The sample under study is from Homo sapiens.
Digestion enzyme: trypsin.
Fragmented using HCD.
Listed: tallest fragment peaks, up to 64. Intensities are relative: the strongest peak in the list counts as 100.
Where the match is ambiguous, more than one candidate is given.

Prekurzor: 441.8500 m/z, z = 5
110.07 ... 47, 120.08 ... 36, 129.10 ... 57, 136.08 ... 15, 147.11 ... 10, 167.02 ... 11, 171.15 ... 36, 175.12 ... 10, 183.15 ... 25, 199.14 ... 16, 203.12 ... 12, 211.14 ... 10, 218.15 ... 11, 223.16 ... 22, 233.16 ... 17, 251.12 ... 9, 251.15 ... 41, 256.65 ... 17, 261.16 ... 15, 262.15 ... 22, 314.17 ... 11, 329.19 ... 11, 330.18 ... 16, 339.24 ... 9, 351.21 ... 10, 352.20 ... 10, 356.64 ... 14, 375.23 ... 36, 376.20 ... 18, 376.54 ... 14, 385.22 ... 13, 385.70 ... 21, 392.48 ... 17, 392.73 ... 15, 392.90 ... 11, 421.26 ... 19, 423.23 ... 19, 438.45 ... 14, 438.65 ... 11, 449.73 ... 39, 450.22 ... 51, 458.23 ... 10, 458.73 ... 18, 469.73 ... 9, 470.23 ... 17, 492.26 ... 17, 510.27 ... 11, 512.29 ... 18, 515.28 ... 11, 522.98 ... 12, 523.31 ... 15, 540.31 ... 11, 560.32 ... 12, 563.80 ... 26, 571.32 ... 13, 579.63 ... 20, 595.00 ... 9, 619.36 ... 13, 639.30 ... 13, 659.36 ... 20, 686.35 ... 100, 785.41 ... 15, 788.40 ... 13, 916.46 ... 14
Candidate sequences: {"HLTASEAKKLPIQEFHLSR": 0.99}
Formula: C99H161N29O28 | Mass error: +3.2 ppm | Backbone bonds with an ion: 14 of 18 | From protein: Flap endonuclease 1 (FEN1, P39748) | Position in protein: 193-211
Assigned peaks:
ion	m/z
y1	175.12
y2	262.15
y3	375.23
y4	512.29
y4^2+	256.65
y5	659.36
y5^2+	330.18
y6	788.40
y7	916.46
y7^2+	458.73
y8^2+	515.28
y9^2+	563.80
y9^3+	376.20
y13^3+	522.98
y15^3+	595.00
b2	251.15
b3	352.20
b4	423.23
b5	510.27
b6	639.30
b10^2+	540.31
b11^3+	392.90
y6-18^2+	385.70
y7-18^2+	449.73
y7-17^2+	450.22
b4-18^2+	203.12
b5-18	492.26
a2	223.16
precursor-17^5+	438.45
int(LP-28)	183.15
int(LP)	211.14
int(KLP)	339.24
immonium H	110.07
immonium F	120.08
precursor-17^5+ isotope	438.65
y13^3+ isotope	523.31